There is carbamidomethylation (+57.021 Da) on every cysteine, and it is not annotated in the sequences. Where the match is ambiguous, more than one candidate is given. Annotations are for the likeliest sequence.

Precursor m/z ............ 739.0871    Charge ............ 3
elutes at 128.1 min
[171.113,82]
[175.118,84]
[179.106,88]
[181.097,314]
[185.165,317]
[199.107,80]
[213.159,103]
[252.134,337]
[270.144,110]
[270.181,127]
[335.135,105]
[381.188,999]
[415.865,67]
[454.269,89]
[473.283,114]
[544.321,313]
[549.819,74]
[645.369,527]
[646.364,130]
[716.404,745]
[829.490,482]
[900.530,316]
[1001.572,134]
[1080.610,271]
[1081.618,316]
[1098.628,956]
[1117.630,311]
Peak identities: y1 +R at 175.118 | y4 +NAL at 473.283 | y5 +A at 544.321 | y6 +T at 645.369 | y7 +A at 716.404 | y8 +L at 829.490 | y9 +A at 900.530 | y10 +T at 1001.572 | y11 +P at 1098.628 | y11++ at 549.819 | b2 +LV at 213.159 | b3 +G at 270.181 | b11 at 1117.630 | y11-H2O at 1080.610 | y11-NH3 at 1081.618 | a2 at 185.165 | GL internal at 171.113 | PT-H2O internal at 181.097 | PT internal at 199.107 | PTA-H2O internal at 252.134 | PTA internal at 270.144 | YGN internal at 335.135 | PTALA internal at 454.269
Best hit: LVGLTTVYGNVPTALATANALR
Posterior probability: 99%
PTMs: none
Error: +1.0 ppm
Cleavages seen: 11 of 21
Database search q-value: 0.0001
From protein: Inosine/uridine-preferring nucleoside hydrolase domain-containing protein (CHLRE_06g271050v5, A0A2K3DNB6)
Residues: 34-55
Species: Chlamydomonas reinhardtii
Precursor neutral mass: 2214.239 Da

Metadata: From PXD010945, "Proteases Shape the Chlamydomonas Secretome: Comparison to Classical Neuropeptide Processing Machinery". The sample derives from Chlamydomonas reinhardtii. The sample: material: soluble secretome of mating gametes; extract: SDS-PAGE gel slice, tryptic digest. Digestion was done with trypsin. The peptides were measured on Orbitrap Fusion.